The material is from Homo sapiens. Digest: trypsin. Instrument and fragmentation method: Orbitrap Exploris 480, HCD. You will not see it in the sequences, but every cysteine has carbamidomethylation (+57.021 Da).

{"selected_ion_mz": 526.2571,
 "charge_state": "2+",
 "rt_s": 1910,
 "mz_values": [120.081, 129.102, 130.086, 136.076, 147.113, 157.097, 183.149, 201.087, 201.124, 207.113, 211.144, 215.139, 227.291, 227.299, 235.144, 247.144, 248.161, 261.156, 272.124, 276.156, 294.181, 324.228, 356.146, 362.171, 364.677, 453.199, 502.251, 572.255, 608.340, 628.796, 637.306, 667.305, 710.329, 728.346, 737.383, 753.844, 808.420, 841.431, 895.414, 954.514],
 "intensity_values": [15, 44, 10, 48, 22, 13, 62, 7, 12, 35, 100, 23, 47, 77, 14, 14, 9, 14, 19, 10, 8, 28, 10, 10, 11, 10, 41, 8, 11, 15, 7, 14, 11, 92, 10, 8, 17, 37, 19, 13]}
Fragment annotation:
147.11 y1 +K
294.18 y2 +F
667.31 y6
895.41 y8 +DL
157.10 b2 +GV
272.12 b3 +D
130.09 y1-NH3
129.10 a2
120.08 immonium F
Possible sequences:
#1 GVDLSGNDFK | 0.99
PTMs: none
Chemical formula: C45H70N12O17
Calculated mass: 1050.4982 Da
Mass error: +1.4 ppm
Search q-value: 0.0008
Protein match: Protein flightless-1 homolog (FLII, Q13045)
Position in protein: 12-21
Species: Homo sapiens
Residues the ladder does not order: G1-V2, S5-D8